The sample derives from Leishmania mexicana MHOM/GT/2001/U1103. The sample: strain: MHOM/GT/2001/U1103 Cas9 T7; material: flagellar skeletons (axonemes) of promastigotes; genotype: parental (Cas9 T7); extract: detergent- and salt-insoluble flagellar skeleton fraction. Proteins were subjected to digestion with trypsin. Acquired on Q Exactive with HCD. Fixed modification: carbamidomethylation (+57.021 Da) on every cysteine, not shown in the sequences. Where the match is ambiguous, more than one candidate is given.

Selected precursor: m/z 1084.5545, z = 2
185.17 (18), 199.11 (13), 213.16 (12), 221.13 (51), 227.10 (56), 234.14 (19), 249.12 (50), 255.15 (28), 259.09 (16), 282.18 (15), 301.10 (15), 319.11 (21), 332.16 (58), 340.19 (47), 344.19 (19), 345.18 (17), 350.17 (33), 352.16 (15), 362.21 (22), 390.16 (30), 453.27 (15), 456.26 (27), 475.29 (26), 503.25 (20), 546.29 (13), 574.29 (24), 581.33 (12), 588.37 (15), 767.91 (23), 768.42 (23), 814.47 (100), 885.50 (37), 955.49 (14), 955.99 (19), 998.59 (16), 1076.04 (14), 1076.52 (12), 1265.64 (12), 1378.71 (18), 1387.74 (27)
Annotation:
199.11: int(TP)
221.13: a2
227.10: int(PE)
234.14: y2
249.12: b2
282.18: int(LAP)
301.10: int(CGT-H2O)
319.11: int(CGT)
332.16: b3-H2O
340.19: int(PEI)
344.19: y3-H2O
345.18: y3-NH3
350.17: b3
362.21: y3
390.16: int(PEY)
453.27: int(PEII)
475.29: y4
503.25: int(PEYL)
574.29: int(PEYLA)
581.33: y10^2
588.37: y5
814.47: y7
885.50: y8
998.59: y9
1076.04: precursor-NH3^2
1387.74: y12
Best match: TFTLCGTPEYLAPEIIQSK
Estimated confidence: 99%
Modifications: only the fixed ones | Molecular formula: C98H154N22O31S | Theoretical neutral mass: 2167.0871 Da | Matched intensity: 76% | Cleavages seen: 11 of 18 | Precursor neutral mass: 2167.094 Da